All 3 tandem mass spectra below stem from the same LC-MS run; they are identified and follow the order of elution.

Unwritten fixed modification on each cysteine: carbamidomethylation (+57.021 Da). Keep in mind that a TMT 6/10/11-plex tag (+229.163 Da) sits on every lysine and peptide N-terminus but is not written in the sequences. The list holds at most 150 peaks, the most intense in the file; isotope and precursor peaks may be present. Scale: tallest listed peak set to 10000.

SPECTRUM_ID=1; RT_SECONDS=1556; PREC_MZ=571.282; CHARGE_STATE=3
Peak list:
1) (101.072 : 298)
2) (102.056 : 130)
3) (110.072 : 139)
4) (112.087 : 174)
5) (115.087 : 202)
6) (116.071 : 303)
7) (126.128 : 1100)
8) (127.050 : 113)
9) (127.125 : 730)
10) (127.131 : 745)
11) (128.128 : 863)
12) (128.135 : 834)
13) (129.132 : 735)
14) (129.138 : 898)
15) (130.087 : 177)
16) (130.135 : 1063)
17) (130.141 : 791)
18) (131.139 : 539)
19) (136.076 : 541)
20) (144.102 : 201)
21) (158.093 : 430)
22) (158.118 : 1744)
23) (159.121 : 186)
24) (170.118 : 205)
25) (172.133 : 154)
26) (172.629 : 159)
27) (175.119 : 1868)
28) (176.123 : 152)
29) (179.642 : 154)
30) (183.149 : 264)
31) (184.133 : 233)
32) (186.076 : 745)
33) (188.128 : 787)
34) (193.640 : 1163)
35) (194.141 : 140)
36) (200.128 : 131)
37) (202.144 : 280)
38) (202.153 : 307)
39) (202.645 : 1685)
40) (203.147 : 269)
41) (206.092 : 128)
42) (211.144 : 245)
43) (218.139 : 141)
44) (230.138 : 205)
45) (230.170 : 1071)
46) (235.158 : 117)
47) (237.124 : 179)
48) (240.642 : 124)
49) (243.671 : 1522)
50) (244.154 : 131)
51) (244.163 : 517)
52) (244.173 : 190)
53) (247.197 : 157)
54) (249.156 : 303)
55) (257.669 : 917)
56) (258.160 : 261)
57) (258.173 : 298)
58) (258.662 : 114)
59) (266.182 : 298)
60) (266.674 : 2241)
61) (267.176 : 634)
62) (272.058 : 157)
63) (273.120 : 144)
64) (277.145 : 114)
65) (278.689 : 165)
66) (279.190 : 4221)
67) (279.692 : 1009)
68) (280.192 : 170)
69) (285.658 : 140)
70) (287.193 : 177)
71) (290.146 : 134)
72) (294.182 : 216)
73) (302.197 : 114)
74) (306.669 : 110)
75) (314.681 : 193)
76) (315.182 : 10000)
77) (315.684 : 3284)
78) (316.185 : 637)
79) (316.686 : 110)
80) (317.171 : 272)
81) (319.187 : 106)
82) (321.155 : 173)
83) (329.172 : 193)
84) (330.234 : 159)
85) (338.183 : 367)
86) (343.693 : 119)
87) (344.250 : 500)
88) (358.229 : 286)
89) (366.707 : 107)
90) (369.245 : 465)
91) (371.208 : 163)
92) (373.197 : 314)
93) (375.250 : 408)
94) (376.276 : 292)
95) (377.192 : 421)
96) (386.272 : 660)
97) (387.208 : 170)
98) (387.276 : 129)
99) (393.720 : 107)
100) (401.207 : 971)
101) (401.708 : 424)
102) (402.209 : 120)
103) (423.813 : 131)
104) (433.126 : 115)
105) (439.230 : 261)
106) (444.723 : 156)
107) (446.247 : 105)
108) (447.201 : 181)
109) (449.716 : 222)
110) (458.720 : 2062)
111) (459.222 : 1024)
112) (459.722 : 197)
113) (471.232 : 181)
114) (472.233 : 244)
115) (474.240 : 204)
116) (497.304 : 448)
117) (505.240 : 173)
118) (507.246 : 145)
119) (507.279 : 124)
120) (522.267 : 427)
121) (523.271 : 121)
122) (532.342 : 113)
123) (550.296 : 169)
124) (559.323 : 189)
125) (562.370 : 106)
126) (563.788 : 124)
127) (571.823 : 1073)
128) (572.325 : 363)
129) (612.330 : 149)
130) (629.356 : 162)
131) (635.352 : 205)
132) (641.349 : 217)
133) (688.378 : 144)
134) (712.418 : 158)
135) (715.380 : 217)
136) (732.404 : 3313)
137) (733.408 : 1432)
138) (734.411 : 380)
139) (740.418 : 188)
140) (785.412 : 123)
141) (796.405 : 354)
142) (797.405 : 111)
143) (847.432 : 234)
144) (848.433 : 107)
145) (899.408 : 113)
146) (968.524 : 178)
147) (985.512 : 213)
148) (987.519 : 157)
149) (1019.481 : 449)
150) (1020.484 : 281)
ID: RQN[+0.9840]GDDPLM[+15.9949]TYR
How sure: 0.99
Theoretical neutral mass: 1710.8198 Da
Intensity explained: 59%
Bond coverage: 11 of 11
Protein match: Prelamin-A/C (Lmna, P48678)
Species: Mus musculus
Residues whose order the peaks leave open: none
Marked peaks: Q immonium (101.07), R-NH3 immonium (112.09), reporter ion (126.13), reporter ion (127.13), reporter ion (127.13), reporter ion (128.13), reporter ion (128.14), reporter ion (129.13), reporter ion (129.14), reporter ion (130.14), reporter ion (130.14), reporter ion (131.14), Y immonium (136.08), y1-NH3 (158.09), y1 (175.12), y1 iso1 (176.12), b1 2+ (193.64), b1 2+ iso1 (194.14), intact tag (230.17), b2-NH3 2+ (249.16), b2 2+ (257.67), b2 2+ iso1 (258.17), b3-NH3 2+ (306.67), b3 2+ (315.18), b3 2+ iso1 (315.68), b3 2+ iso2 (316.19), b3 2+ iso3 (316.69), y2-NH3 (321.16), y2 (338.18), b4 2+ (343.69), b1 (386.27), b1 iso1 (387.28), b5 2+ (401.21), b5 2+ iso1 (401.71), b5 2+ iso2 (402.21), y3 (439.23), b6-H2O 2+ (449.72), b6 2+ (458.72), b6 2+ iso1 (459.22), b6 2+ iso2 (459.72), b2-NH3 (497.30), b7 2+ (507.25), y4-CH4SO (522.27), y4-CH4SO iso1 (523.27), b8 2+ (563.79), b3-NH3 (612.33), b3 (629.36), y5-CH4SO (635.35), y6-CH4SO (732.40), y6-CH4SO iso1 (733.41), y6-CH4SO iso2 (734.41), y6 (796.41), y6 iso1 (797.41), y7-CH4SO (847.43), y7-CH4SO iso1 (848.43), b6-NH3 (899.41), y9-CH4SO (1019.48), y9-CH4SO iso1 (1020.48)

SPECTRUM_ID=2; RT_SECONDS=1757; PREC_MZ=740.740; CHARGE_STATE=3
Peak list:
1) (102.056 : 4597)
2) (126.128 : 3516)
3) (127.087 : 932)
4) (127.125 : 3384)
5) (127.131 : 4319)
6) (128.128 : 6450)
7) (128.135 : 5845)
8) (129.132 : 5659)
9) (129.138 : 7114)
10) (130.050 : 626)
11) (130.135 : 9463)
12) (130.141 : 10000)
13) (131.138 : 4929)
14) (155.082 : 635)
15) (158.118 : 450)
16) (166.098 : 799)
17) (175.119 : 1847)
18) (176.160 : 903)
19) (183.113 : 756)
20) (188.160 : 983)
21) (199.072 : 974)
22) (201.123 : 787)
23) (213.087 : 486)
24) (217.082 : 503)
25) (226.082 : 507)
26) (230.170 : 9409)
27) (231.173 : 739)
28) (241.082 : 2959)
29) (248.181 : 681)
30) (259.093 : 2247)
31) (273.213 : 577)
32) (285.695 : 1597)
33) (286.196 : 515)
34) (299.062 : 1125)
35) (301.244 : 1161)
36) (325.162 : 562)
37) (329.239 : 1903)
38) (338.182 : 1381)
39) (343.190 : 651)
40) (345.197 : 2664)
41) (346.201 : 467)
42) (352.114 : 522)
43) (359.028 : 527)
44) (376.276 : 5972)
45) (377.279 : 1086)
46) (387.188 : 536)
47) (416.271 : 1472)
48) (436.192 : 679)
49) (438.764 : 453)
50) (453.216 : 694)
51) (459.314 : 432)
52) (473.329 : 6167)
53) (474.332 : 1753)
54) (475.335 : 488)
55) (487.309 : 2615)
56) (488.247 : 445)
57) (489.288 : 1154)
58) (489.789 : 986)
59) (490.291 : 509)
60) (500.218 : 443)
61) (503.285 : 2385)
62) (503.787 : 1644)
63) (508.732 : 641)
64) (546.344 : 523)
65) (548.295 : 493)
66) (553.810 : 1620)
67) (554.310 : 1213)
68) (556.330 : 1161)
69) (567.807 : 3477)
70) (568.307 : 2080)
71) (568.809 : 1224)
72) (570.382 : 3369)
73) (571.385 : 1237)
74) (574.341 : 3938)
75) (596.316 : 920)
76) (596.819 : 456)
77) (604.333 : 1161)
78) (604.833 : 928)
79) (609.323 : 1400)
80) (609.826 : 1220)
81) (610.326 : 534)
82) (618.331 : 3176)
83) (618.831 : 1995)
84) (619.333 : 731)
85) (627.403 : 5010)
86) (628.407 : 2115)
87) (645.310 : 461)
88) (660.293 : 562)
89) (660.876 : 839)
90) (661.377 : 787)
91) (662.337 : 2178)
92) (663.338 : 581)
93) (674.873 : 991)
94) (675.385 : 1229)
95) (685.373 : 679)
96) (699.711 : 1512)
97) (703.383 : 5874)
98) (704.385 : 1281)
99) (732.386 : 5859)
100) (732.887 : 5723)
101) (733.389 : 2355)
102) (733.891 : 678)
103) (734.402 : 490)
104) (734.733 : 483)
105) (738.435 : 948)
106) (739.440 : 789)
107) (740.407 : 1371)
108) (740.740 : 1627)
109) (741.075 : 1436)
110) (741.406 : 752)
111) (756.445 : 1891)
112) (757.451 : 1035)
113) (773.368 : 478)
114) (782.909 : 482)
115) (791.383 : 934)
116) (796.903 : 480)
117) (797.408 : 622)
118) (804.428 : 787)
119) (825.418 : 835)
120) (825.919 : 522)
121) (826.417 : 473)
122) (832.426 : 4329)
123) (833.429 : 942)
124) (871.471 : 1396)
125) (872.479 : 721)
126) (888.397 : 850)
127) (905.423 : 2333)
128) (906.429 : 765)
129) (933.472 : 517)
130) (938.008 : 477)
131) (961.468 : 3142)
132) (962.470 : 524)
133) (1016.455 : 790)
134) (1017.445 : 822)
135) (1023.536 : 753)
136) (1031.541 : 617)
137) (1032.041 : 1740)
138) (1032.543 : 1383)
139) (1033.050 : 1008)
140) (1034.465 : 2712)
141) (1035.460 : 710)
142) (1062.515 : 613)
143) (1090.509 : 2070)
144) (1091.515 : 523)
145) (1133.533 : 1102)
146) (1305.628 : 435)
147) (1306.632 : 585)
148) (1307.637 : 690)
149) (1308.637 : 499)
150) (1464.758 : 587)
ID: DSKSEETLDEGPPK selected as M+1
How sure: 0.90
Theoretical neutral mass: 2218.1937 Da
Intensity explained: 67%
Bond coverage: 11 of 13
Residues whose order the peaks leave open: S2-S4
Marked peaks: E immonium (102.06), reporter ion (126.13), reporter ion (127.13), reporter ion (127.13), reporter ion (128.13), reporter ion (128.14), reporter ion (129.13), reporter ion (129.14), reporter ion (130.14), reporter ion (130.14), reporter ion (131.14), intact tag (230.17), intact tag iso1 (231.17), y3 2+ (285.70), y3 2+ iso1 (286.20), b1 (345.20), b1 iso1 (346.20), y1 (376.28), y1 iso1 (377.28), b4 2+ (438.76), y2 (473.33), y2 iso1 (474.33), y2 iso2 (475.34), b5 2+ (503.29), b5 2+ iso1 (503.79), internal KSE-H2O (556.33), b6 2+ (567.81), b6 2+ iso1 (568.31), b6 2+ iso2 (568.81), y3 (570.38), y3 iso1 (571.39), internal KSE (574.34), b7-H2O 2+ (609.32), b7-H2O 2+ iso1 (609.83), b7-H2O 2+ iso2 (610.33), b7 2+ (618.33), b7 2+ iso1 (618.83), b7 2+ iso2 (619.33), y4 (627.40), y4 iso1 (628.41), internal SKSE (661.38), b8 2+ (674.87), internal KSEE (703.38), internal KSEE iso1 (704.39), b9 2+ (732.39), b9 2+ iso1 (732.89), b9 2+ iso2 (733.39), b9 2+ iso3 (733.89), precursor-H2O 3+ (734.40), precursor-H2O 3+ iso1 (734.73), y5-H2O (738.44), y5-H2O iso1 (739.44), precursor 3+ (740.41), precursor 3+ iso1 (740.74), precursor 3+ iso2 (741.08), precursor 3+ iso3 (741.41), y5 (756.45), y5 iso1 (757.45), b10 2+ (796.90), b10 2+ iso1 (797.41), b11 2+ (825.42), b11 2+ iso1 (825.92), b11 2+ iso2 (826.42), y6 (871.47), y6 iso1 (872.48), y13 2+ (938.01)

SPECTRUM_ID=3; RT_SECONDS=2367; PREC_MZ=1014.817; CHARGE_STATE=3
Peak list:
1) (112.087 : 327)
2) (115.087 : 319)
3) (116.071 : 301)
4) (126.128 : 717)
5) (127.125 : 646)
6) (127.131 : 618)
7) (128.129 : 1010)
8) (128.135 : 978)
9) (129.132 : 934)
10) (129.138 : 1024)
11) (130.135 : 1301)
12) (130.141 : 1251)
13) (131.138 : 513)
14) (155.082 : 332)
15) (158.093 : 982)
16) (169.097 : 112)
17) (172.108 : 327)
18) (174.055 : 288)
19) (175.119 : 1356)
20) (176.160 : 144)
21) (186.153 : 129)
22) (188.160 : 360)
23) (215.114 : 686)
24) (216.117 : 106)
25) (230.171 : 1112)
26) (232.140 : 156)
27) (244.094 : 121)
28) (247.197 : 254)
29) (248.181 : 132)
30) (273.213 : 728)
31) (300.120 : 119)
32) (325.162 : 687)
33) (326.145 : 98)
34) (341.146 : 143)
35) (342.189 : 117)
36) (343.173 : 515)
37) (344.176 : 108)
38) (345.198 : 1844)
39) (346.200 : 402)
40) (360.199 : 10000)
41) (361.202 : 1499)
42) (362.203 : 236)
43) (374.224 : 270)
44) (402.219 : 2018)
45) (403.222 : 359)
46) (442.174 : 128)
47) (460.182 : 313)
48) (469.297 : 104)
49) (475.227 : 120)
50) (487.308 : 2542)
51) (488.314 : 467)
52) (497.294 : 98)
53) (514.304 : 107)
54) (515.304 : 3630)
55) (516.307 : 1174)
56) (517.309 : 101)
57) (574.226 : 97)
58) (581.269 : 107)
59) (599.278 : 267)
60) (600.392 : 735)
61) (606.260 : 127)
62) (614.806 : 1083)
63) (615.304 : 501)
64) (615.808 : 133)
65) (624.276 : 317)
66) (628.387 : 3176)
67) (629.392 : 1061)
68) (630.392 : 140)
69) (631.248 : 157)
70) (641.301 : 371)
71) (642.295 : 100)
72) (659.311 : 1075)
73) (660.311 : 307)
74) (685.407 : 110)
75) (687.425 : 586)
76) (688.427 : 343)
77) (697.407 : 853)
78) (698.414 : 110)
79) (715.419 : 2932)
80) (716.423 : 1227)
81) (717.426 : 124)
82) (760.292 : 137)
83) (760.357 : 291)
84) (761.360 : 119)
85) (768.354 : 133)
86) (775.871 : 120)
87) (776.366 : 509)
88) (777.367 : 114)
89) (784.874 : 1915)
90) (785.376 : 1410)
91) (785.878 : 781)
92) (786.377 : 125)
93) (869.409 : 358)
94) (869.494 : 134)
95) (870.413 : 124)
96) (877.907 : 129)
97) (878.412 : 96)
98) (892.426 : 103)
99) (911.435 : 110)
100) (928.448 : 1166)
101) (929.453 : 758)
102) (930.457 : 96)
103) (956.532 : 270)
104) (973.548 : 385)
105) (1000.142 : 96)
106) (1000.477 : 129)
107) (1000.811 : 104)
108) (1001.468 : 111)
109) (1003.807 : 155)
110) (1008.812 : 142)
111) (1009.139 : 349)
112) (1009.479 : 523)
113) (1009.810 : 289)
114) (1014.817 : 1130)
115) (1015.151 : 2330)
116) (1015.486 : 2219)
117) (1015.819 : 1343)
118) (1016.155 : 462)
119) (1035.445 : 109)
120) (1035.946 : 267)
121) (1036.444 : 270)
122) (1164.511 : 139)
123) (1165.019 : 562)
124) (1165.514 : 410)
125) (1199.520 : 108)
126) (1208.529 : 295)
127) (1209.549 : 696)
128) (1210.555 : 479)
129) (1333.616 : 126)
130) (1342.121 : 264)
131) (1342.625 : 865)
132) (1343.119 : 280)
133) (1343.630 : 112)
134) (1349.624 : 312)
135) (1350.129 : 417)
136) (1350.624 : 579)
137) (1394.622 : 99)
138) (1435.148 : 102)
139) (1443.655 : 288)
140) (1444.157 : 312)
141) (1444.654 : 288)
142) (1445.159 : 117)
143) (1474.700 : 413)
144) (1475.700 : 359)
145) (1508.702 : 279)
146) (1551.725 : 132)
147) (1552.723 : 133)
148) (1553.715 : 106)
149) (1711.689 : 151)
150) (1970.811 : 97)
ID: DGLLSPGSW[+31.9898]NGEPGGEGSRPATPSDGAGR
How sure: 0.85
Theoretical neutral mass: 3041.4278 Da
Intensity explained: 85%
Bond coverage: 17 of 28
Protein match: Junctophilin-2 (Jph2, Q9ET78)
Species: Mus musculus
Residues whose order the peaks leave open: P6-G7, W9-N10, G11-E12, P13-E16, G17-R19, P20-A21, P23-S24, G26-A27
Marked peaks: R-NH3 immonium (112.09), reporter ion (126.13), reporter ion (127.13), reporter ion (127.13), reporter ion (128.13), reporter ion (128.14), reporter ion (129.13), reporter ion (129.14), reporter ion (130.14), reporter ion (130.14), reporter ion (131.14), internal PG (155.08), y1-NH3 (158.09), internal PA (169.10), y1 (175.12), y2-NH3 (215.11), y2-NH3 iso1 (216.12), intact tag (230.17), y2 (232.14), internal GGE (244.09), internal PSD (300.12), internal GEPG (341.15), y4-H2O (342.19), y4-NH3 (343.17), y4-NH3 iso1 (344.18), b1 (345.20), b1 iso1 (346.20), y4 (360.20), y4 iso1 (361.20), y4 iso2 (362.20), a2 (374.22), b2 (402.22), b2 iso1 (403.22), internal PGSW[+31.9898] (460.18), y5 (475.23), a3 (487.31), a3 iso1 (488.31), b3-H2O (497.29), b3 (515.30), b3 iso1 (516.31), b3 iso2 (517.31), internal PGSW[+31.9898]N (574.23), a4 (600.39), y13 2+ (614.81), y13 2+ iso1 (615.30), y13 2+ iso2 (615.81), b4 (628.39), b4 iso1 (629.39), b4 iso2 (630.39), internal PGSW[+31.9898]NG (631.25), y7-H2O (641.30), y7 (659.31), y7 iso1 (660.31), a5 (687.43), a5 iso1 (688.43), b5-H2O (697.41), b5-H2O iso1 (698.41), b5 (715.42), b5 iso1 (716.42), b5 iso2 (717.43), y8 (760.36), y8 iso1 (761.36), y17-H2O 2+ (775.87), y17-NH3 2+ (776.37), y17 2+ (784.87), y17 2+ iso1 (785.38), y17 2+ iso2 (785.88), y17 2+ iso3 (786.38), b7 (869.49), y19 2+ (877.91), y19 2+ iso1 (878.41), y10 (928.45), y10 iso1 (929.45), y10 iso2 (930.46), b8 (956.53), precursor-H2O 3+ (1008.81), precursor-NH3 3+ (1009.14), precursor-NH3 3+ iso1 (1009.48), precursor-NH3 3+ iso2 (1009.81), precursor 3+ (1014.82), precursor 3+ iso1 (1015.15), precursor 3+ iso2 (1015.49), precursor 3+ iso3 (1015.82), y21-NH3 2+ (1035.45), y21-NH3 2+ iso1 (1035.95), y21-NH3 2+ iso2 (1036.44), y24 2+ (1164.51), y25-NH3 2+ (1199.52), b25-NH3 2+ (1333.62), b25 2+ (1342.12), y28 2+ (1349.62), y28 2+ iso1 (1350.13), y28 2+ iso2 (1350.62), b12 (1474.70), b12 iso1 (1475.70), y17-NH3 (1551.73), y17-NH3 iso1 (1552.72), y17-NH3 iso2 (1553.72)

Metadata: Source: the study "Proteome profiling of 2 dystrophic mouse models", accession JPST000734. The analysed material came from Mus musculus. Conditions of this sample: strain: C57BL/6 background; material: tibialis anterior muscle; health: mixed: healthy and Duchenne muscular dystrophy models; time: 80 weeks of age; multiplexed genotypes: wild type, mdx, mdx52 (3 mice each); fraction: IEF fraction 29. Digestion enzyme: trypsin. Spectra were acquired by HCD fragmentation; the instrument was Q Exactive.